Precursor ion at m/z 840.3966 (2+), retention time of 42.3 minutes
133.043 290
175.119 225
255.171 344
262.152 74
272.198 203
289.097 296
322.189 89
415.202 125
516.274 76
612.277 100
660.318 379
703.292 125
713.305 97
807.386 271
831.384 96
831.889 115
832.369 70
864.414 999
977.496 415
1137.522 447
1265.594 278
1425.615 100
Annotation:
864.414	y8
1137.522	y10
977.496	y9
660.318	y6
255.171	b2
289.097	internal-C(cam)Q
133.043	imm(C(cam))
1265.594	y11
807.386	y7
175.119	y1
415.202	b3
703.292	b5
831.889	precursor-NH3++
1425.615	y12
713.305	y12++
831.384	precursor-H2O++
322.189	y2
516.274	y4
Match: (fo)-LLC(cam)QC(cam)LGFGSGHFR, 0.90
Formula: C73H110N22O20S2
Theoretical neutral mass: 1678.7708 Da
Share of listed intensity explained: 91%
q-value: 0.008
Taxon: Homo sapiens
Measured neutral mass: 1678.779 Da
Order not shown by the fragments: L1-L2, G9-S10, G11-H12

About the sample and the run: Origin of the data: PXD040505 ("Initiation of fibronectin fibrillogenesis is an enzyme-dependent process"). Sample source (organism): Homo sapiens. The enzyme used for digestion was trypsin. Method used for fragmentation: HCD.